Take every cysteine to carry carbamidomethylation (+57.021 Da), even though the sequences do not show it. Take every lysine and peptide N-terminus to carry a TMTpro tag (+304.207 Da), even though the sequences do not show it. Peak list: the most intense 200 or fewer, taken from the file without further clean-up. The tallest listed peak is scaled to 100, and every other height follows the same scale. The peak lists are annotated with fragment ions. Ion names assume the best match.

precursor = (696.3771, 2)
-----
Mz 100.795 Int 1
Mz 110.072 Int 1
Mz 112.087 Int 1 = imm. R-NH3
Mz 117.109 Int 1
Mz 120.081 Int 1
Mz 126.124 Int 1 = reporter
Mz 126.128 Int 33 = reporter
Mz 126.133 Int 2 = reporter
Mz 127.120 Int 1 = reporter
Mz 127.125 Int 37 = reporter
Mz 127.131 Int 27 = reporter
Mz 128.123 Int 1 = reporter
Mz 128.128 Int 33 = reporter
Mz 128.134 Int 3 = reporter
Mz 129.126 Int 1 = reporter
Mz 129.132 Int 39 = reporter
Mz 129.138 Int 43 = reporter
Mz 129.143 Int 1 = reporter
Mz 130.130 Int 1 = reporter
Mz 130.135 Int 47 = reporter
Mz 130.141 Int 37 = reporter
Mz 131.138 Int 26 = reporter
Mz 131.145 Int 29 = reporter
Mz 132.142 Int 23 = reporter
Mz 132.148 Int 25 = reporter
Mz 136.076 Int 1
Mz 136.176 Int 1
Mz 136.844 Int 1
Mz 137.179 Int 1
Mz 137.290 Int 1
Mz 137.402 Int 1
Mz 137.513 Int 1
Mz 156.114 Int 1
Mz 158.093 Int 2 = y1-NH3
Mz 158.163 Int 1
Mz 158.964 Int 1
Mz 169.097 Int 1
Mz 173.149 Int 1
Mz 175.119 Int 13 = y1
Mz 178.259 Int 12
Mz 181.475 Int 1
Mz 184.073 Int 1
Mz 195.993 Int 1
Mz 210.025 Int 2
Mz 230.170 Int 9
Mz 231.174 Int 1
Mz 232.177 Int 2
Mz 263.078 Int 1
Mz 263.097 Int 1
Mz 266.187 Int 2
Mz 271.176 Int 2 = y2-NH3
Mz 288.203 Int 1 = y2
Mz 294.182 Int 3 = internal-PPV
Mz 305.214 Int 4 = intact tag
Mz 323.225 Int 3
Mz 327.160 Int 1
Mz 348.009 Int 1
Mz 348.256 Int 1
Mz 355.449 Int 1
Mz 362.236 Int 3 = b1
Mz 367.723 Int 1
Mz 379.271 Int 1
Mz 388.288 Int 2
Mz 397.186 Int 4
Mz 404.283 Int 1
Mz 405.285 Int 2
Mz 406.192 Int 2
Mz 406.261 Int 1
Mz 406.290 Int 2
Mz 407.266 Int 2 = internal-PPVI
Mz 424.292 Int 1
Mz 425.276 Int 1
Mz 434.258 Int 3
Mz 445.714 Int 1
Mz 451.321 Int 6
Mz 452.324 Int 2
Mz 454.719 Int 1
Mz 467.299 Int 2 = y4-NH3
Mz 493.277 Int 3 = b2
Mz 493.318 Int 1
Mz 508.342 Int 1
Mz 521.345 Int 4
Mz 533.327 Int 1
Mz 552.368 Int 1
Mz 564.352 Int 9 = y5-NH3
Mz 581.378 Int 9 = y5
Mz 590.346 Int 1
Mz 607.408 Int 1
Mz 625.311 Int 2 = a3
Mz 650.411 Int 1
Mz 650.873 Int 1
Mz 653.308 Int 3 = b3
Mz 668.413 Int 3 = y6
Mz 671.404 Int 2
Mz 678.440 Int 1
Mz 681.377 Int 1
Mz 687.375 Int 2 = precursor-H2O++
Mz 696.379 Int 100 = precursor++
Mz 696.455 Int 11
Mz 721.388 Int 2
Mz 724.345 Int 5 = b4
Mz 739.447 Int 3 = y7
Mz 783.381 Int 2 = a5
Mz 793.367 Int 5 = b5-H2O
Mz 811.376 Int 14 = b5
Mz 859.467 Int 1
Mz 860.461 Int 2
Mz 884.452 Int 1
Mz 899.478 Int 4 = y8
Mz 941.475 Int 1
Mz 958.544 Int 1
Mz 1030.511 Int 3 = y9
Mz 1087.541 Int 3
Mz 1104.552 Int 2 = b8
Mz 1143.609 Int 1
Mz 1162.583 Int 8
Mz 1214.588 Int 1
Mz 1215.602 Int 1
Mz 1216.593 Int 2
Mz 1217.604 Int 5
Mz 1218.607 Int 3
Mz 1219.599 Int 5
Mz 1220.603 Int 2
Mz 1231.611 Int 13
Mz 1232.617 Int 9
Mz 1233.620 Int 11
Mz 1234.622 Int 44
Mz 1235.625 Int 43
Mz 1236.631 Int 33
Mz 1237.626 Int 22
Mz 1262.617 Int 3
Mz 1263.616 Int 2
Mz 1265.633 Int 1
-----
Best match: GMCASPPVIR (confident, 99%)
Modifications: only the fixed ones; Molecular formula: C53[13C]7H103N15[15N]2O16S2; Monoisotopic mass: 1390.7386 Da; Intensity explained: 65%; Backbone bonds with an ion: 7 of 9; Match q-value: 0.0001; Protein: Coagulation factor XIII B chain (F13b, Q07968); Residues: 523-532; Organism: Mus musculus; Observed mass: 1390.740 Da; Stretches of unproven order: P6-V8
Probably mixed in: EVGMYGK, 2+, precursor 696.40. Ions: y1 451.321, y2 508.342, b2 533.327, b3 590.346, y3 671.404, b4 721.388, y5 859.467, b5 884.452, b6 941.475

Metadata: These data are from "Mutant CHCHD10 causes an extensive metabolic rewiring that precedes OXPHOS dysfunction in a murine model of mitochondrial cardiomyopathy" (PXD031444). The sample was prepared from Mus musculus. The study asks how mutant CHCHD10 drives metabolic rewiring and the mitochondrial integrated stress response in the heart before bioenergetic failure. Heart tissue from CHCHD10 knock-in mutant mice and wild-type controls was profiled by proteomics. Experimental condition: material: heart. Peptides were produced with trypsin as the protease. Recorded with HCD fragmentation (instrument: Orbitrap Fusion Lumos).